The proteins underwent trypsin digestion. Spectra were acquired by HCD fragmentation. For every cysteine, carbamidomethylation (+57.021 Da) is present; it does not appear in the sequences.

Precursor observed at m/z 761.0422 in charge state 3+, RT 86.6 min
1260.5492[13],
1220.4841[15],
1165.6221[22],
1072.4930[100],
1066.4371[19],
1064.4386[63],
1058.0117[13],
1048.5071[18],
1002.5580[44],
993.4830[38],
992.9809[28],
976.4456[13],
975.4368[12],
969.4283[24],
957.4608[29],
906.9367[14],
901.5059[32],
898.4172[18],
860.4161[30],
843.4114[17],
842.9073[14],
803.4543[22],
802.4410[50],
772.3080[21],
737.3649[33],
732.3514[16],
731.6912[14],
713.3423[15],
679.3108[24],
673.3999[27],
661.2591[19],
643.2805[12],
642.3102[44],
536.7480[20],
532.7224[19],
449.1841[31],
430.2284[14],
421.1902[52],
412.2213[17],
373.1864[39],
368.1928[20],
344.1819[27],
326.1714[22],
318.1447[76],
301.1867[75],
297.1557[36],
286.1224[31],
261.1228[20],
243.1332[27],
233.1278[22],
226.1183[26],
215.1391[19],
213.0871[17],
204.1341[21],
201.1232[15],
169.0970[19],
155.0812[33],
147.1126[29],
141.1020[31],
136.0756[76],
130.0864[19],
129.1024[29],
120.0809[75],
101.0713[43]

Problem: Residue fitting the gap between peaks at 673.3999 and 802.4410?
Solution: The residue matching the gap of 129.0411 is glutamate (E), residue mass 129.0426.

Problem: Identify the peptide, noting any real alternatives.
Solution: APQATQEQDFYTVELERGAK
Match confidence: confident

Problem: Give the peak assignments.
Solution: imm(Q) 101.0713, imm(F) 120.0809, y1-H2O 129.1024, y1-NH3 130.0864, imm(Y) 136.0756, a2 141.1020, y1 147.1126, b2 169.0970, y2-NH3 201.1232, b3 297.1557, b4 368.1928, y6 673.3999, y19+++ 737.3649, y7 802.4410, y14++ 842.9073, y14++ M+1 843.4114, y15-NH3++ 898.4172, y8 901.5059, y15++ 906.9367, y16++ 957.4608, b9 969.4283, y17++ 992.9809, y17++ M+1 993.4830, y9 1002.5580, y18-NH3++ 1048.5071, y10 1165.6221